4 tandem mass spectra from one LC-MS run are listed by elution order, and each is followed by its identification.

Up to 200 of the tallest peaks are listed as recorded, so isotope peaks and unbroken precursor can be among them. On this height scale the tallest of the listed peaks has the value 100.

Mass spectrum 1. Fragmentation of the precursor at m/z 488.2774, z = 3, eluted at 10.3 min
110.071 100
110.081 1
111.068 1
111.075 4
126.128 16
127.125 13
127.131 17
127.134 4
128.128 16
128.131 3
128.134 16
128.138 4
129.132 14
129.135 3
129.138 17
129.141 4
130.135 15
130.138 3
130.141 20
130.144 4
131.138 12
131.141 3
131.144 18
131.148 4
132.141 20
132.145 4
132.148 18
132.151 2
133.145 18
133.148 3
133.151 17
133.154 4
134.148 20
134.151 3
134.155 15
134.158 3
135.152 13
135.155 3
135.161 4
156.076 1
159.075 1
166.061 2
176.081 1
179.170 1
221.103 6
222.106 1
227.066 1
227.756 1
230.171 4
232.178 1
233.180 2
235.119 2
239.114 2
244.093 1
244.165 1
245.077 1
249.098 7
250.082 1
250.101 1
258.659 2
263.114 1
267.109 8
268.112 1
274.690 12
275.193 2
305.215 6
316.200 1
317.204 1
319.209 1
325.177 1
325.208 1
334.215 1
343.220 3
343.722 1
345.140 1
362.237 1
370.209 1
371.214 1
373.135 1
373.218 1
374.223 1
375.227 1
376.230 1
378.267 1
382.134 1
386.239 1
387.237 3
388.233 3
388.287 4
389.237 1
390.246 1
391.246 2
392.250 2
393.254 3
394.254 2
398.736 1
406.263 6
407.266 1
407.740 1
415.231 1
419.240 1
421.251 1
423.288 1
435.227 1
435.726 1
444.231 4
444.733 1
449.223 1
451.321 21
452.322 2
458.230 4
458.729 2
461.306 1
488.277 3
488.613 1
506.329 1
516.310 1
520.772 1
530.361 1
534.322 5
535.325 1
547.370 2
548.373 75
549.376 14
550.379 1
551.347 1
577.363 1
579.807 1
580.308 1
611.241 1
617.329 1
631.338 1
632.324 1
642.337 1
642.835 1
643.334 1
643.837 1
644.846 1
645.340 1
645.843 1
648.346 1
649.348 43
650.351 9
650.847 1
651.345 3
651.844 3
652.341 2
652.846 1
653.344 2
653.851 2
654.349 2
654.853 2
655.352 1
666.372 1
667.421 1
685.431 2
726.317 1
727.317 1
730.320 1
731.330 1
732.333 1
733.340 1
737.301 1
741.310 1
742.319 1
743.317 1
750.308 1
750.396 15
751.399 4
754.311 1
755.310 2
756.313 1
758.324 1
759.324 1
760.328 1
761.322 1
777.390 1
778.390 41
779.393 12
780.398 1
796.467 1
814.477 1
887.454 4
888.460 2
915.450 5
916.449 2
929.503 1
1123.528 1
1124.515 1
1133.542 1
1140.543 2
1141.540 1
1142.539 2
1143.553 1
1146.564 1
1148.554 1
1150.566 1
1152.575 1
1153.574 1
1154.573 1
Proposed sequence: (tmtpro)-TQDEHPK(tmtpro) (0.99)
Explained intensity: 86%
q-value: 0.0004
Annotated peaks: 110.071: imm(H); 548.373: y2; 649.348: b3; 778.390: b4; 451.321: y1; 134.148: tag reporter; 130.141: tag reporter; 132.141: tag reporter; 132.148: tag reporter; 131.144: tag reporter; 133.145: tag reporter; 127.131: tag reporter; 129.138: tag reporter; 133.151: tag reporter; 128.134: tag reporter; 128.128: tag reporter; 126.128: tag reporter; 134.155: tag reporter; 130.135: tag reporter; 750.396: a4; 129.132: tag reporter; 549.376: y2 iso1; 127.125: tag reporter; 135.152: tag reporter; 274.690: y2++; 779.393: b4 iso1; 131.138: tag reporter; 650.351: b3 iso1; 267.109: int EH; 249.098: int EH-H2O; 406.263: b1; 305.215: intact tag; 534.322: b2; 915.450: b5; 111.075: imm(H) iso1; 130.144: tag reporter; 131.148: tag reporter; 135.161: tag reporter; 129.141: tag reporter; 751.399: a4 iso1; 133.154: tag reporter; 458.230: b5++; 887.454: a5; 132.145: tag reporter; 127.134: tag reporter; 128.138: tag reporter; 130.138: tag reporter; 131.141: tag reporter; 135.155: tag reporter; 343.220: y3++; 134.151: tag reporter; 488.277: p+++; 133.148: tag reporter; 129.135: tag reporter; 134.158: tag reporter; 128.131: tag reporter; 452.322: y1 iso1; 132.151: tag reporter; 275.193: y2++ iso1; 888.460: a5 iso1; 916.449: b5 iso1; 685.431: y3; 239.114: int EH-CO; 235.119: int HP; 458.729: b5++ iso1; 488.613: p+++ iso1; 535.325: b2 iso1; 449.223: b5-H2O++; 343.722: y3++ iso1; 632.324: b3-NH3; 227.066: int DE-H2O; 631.338: b3-H2O; 506.329: a2; 780.398: b4 iso2; 929.503: y5; 268.112: int EH iso1; 530.361: y2-H2O; 398.736: y4-H2O++; 245.077: int DE; 373.135: int QDE; 244.093: int QD; 382.134: int DEH; 250.101: int EH-H2O iso1; 378.267: a1; 407.266: b1 iso1; 550.379: y2 iso2; 667.421: y3-H2O; 516.310: b2-H2O; 407.740: y4++; 520.772: y6-NH3++; 796.467: y4-H2O; 814.477: y4

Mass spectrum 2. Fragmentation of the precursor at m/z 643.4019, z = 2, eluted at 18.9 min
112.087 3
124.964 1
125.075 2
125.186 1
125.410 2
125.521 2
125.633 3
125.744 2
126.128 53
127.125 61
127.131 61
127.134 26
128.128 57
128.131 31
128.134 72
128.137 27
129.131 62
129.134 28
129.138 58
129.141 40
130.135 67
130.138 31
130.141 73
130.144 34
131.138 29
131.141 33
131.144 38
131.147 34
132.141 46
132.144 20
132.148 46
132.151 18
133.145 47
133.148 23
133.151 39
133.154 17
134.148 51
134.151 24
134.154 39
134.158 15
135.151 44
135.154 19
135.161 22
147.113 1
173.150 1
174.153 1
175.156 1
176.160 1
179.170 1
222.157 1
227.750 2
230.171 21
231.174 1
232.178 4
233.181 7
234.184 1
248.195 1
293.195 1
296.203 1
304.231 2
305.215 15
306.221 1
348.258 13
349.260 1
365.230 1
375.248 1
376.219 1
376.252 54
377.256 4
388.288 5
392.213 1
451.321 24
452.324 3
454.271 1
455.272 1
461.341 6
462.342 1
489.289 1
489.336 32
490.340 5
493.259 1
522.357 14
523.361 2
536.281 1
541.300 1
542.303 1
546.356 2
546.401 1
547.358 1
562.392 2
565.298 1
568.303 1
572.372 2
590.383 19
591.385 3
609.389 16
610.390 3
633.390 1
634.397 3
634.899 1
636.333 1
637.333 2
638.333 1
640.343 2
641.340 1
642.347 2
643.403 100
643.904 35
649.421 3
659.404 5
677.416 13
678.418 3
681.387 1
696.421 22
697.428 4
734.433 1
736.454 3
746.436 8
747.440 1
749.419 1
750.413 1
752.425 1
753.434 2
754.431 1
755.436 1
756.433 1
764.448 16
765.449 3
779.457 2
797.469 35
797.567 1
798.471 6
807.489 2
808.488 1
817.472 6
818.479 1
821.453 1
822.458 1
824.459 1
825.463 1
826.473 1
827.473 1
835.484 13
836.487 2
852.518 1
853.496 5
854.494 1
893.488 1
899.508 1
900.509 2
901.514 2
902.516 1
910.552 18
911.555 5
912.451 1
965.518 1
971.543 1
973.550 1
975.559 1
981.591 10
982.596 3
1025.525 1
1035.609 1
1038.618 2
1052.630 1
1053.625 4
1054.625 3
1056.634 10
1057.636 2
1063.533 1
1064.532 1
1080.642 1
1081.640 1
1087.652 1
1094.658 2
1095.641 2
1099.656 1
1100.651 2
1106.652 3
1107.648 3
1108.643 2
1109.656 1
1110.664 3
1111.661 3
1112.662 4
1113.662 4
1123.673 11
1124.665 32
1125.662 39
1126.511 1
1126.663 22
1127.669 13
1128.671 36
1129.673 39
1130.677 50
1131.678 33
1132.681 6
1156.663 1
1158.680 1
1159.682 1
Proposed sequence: (tmtpro)-AITSSAK(tmtpro) (0.99)
Explained intensity: 80%
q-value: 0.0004
Annotated peaks: 643.403: p++; 130.141: tag reporter; 128.134: tag reporter; 130.135: tag reporter; 129.131: tag reporter; 127.131: tag reporter; 127.125: tag reporter; 129.138: tag reporter; 128.128: tag reporter; 376.252: b1; 126.128: tag reporter; 134.148: tag reporter; 133.145: tag reporter; 132.148: tag reporter; 132.141: tag reporter; 135.151: tag reporter; 129.141: tag reporter; 133.151: tag reporter; 134.154: tag reporter; 131.144: tag reporter; 797.469: y5; 643.904: p++ iso1; 131.147: tag reporter; 130.144: tag reporter; 131.141: tag reporter; 489.336: b2; 128.131: tag reporter; 130.138: tag reporter; 131.138: tag reporter; 129.134: tag reporter; 128.137: tag reporter; 127.134: tag reporter; 451.321: y1; 134.151: tag reporter; 133.148: tag reporter; 135.161: tag reporter; 696.421: y4; 132.144: tag reporter; 590.383: b3; 135.154: tag reporter; 132.151: tag reporter; 910.552: y6; 133.154: tag reporter; 764.448: b5; 609.389: y3; 134.158: tag reporter; 305.215: intact tag; 522.357: y2; 348.258: a1; 677.416: b4; 835.484: b6; 746.436: b5-H2O; 461.341: a2; 817.472: b6-H2O; 798.471: y5 iso1; 911.555: y6 iso1; 659.404: b4-H2O; 490.340: b2 iso1; 377.256: b1 iso1; 697.428: y4 iso1; 591.385: b3 iso1; 678.418: b4 iso1; 452.324: y1 iso1; 649.421: a4; 765.449: b5 iso1; 736.454: a5; 634.397: p-H2O++; 610.390: y3 iso1; 807.489: a6; 836.487: b6 iso1; 562.392: a3; 572.372: b3-H2O; 523.361: y2 iso1; 779.457: y5-H2O; 808.488: a6 iso1; 747.440: b5-H2O iso1; 634.899: p-H2O++ iso1; 818.479: b6-H2O iso1; 306.221: intact tag iso1; 349.260: a1 iso1; 462.342: a2 iso1

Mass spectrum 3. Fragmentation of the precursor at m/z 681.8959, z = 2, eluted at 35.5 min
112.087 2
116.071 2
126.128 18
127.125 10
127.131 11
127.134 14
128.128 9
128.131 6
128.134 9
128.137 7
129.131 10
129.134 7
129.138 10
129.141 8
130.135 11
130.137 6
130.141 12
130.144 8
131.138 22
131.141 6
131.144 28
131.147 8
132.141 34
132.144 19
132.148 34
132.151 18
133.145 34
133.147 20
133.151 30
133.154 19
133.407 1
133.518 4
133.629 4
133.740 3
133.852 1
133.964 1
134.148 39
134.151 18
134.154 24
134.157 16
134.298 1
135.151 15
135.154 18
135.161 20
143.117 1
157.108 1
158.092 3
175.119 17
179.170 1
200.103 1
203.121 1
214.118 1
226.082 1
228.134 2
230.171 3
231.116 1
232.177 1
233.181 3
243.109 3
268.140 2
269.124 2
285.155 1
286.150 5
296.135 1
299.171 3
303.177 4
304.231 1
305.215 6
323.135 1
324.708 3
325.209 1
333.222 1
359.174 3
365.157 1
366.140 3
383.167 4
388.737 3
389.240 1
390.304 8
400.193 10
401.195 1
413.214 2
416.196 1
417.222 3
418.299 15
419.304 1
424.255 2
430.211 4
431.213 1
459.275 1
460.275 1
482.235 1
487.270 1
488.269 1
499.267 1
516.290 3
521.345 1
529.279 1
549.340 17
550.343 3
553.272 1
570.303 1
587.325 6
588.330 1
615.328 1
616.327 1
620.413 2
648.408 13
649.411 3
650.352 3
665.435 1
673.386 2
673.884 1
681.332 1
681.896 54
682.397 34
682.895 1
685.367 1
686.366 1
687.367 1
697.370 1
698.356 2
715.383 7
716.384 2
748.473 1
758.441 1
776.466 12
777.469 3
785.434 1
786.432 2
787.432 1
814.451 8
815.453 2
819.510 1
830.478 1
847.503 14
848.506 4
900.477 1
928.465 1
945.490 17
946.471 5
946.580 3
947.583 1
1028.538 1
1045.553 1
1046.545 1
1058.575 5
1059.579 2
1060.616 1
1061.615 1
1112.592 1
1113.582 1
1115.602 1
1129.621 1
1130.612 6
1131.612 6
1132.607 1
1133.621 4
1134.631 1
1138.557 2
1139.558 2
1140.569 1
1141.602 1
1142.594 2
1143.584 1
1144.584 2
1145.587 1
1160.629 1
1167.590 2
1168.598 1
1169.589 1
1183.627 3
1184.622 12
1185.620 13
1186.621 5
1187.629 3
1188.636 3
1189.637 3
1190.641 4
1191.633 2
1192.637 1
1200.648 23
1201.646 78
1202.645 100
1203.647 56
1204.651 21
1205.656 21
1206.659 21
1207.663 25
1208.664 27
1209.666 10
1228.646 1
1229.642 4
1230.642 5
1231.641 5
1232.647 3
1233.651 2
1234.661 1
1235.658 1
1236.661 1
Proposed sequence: (tmtpro)-LMVQAVNQR (0.99)
Explained intensity: 60%
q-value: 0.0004
Annotated peaks: 681.896: p++; 134.148: tag reporter; 133.145: tag reporter; 682.397: p++ iso1; 132.141: tag reporter; 132.148: tag reporter; 133.151: tag reporter; 131.144: tag reporter; 134.154: tag reporter; 131.138: tag reporter; 135.161: tag reporter; 133.147: tag reporter; 132.144: tag reporter; 133.154: tag reporter; 135.154: tag reporter; 126.128: tag reporter; 134.151: tag reporter; 132.151: tag reporter; 945.490: y8; 175.119: y1; 549.340: b2; 134.157: tag reporter; 135.151: tag reporter; 418.299: b1; 127.134: tag reporter; 847.503: b5; 648.408: b3; 776.466: b4; 130.141: tag reporter; 130.135: tag reporter; 127.131: tag reporter; 129.138: tag reporter; 127.125: tag reporter; 400.193: y3-NH3; 129.131: tag reporter; 128.128: tag reporter; 128.134: tag reporter; 130.144: tag reporter; 129.141: tag reporter; 814.451: y7; 131.147: tag reporter; 390.304: a1; 128.137: tag reporter; 715.383: y6; 129.134: tag reporter; 128.131: tag reporter; 131.141: tag reporter; 305.215: intact tag; 130.137: tag reporter; 587.325: y5; 286.150: y2-NH3; 303.177: y2; 848.506: b5 iso1; 430.211: int MVQA; 158.092: y1-NH3; 777.469: b4 iso1; 417.222: y3; 550.343: b2 iso1; 516.290: y4; 299.171: int VQA; 359.174: int MVQ; 649.411: b3 iso1; 946.580: b6; 698.356: y6-NH3; 112.087: imm(R-NH3); 815.453: y7 iso1; 620.413: a3; 716.384: y6 iso1; 413.214: int QAVN; 673.386: p-NH3++; 419.304: b1 iso1; 947.583: b6 iso1; 1060.616: b7; 588.330: y5 iso1; 748.473: a4; 819.510: a5; 570.303: y5-NH3; 521.345: a2; 928.465: y8-NH3; 499.267: y4-NH3; 401.195: y3-NH3 iso1; 1061.615: b7 iso1; 673.884: p-NH3++ iso1; 157.108: y1-H2O; 830.478: b5-NH3; 431.213: int MVQA iso1; 682.895: p++ iso2; 285.155: int AVN

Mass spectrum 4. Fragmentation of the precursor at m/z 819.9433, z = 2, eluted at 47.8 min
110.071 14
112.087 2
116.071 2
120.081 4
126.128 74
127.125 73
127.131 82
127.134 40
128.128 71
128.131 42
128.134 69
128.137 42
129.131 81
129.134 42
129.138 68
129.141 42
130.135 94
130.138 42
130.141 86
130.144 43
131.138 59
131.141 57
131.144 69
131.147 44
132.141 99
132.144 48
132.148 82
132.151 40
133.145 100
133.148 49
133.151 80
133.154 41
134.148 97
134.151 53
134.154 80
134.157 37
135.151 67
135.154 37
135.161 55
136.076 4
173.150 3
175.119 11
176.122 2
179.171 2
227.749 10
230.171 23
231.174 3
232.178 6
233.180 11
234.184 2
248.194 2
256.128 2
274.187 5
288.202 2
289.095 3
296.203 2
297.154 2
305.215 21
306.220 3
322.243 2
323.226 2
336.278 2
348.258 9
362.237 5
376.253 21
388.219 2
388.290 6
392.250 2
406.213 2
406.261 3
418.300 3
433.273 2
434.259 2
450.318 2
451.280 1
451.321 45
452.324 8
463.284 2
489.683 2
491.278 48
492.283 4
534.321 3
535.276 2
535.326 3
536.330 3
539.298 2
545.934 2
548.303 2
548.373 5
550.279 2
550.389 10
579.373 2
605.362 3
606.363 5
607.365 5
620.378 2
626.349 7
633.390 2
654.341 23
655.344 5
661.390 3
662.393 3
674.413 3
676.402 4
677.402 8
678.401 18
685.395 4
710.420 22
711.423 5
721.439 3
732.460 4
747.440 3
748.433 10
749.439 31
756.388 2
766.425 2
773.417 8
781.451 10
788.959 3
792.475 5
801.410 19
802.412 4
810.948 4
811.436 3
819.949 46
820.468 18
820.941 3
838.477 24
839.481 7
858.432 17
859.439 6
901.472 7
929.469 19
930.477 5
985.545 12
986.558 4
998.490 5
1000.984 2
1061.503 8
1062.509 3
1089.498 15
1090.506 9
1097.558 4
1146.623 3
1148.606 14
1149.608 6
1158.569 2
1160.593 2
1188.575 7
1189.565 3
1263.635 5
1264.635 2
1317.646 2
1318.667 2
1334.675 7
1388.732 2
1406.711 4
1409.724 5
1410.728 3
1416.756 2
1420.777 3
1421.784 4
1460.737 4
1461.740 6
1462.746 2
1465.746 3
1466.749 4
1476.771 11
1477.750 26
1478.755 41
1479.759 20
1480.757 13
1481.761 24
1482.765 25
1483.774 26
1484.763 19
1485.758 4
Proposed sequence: (tmtpro)-ADYFGAC(cam)VK(tmtpro) (0.99)
Explained intensity: 82%
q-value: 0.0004
Annotated peaks: 133.145: tag reporter; 132.141: tag reporter; 134.148: tag reporter; 130.135: tag reporter; 130.141: tag reporter; 127.131: tag reporter; 132.148: tag reporter; 129.131: tag reporter; 134.154: tag reporter; 133.151: tag reporter; 126.128: tag reporter; 127.125: tag reporter; 128.128: tag reporter; 128.134: tag reporter; 131.144: tag reporter; 129.138: tag reporter; 135.151: tag reporter; 131.138: tag reporter; 131.141: tag reporter; 135.161: tag reporter; 134.151: tag reporter; 133.148: tag reporter; 491.278: b2; 132.144: tag reporter; 819.949: p++; 451.321: y1; 131.147: tag reporter; 130.144: tag reporter; 129.141: tag reporter; 130.138: tag reporter; 128.131: tag reporter; 128.137: tag reporter; 129.134: tag reporter; 133.154: tag reporter; 132.151: tag reporter; 127.134: tag reporter; 134.157: tag reporter; 135.154: tag reporter; 838.477: y5; 654.341: b3; 710.420: y3; 305.215: intact tag; 376.253: b1; 801.410: b4; 929.469: b6; 858.432: b5; 1089.498: b7; 1148.606: y7; 985.545: y6; 550.389: y2; 781.451: y4; 1090.506: b7 iso1; 348.258: a1; 773.417: a4; 1061.503: a7; 452.324: y1 iso1; 626.349: a3; 839.481: y5 iso1; 901.472: a6; 1188.575: b8; 1149.608: y7 iso1; 859.439: b5 iso1; 1263.635: y8; 930.477: b6 iso1; 711.423: y3 iso1; 655.344: b3 iso1; 802.412: b4 iso1; 136.076: imm(Y); 492.283: b2 iso1; 120.081: imm(F); 1062.509: a7 iso1; 306.220: intact tag iso1; 289.095: int GAC(cam); 811.436: p-NH3++; 463.284: a2; 1264.635: y8 iso1

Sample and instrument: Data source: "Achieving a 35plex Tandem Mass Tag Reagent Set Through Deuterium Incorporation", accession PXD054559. Source organism: Homo sapiens. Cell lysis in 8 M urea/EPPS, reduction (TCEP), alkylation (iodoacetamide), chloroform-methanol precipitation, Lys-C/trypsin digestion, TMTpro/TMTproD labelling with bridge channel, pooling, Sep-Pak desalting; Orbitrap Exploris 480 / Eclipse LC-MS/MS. Digestion of the proteins employed trypsin. Ions fragmented via HCD.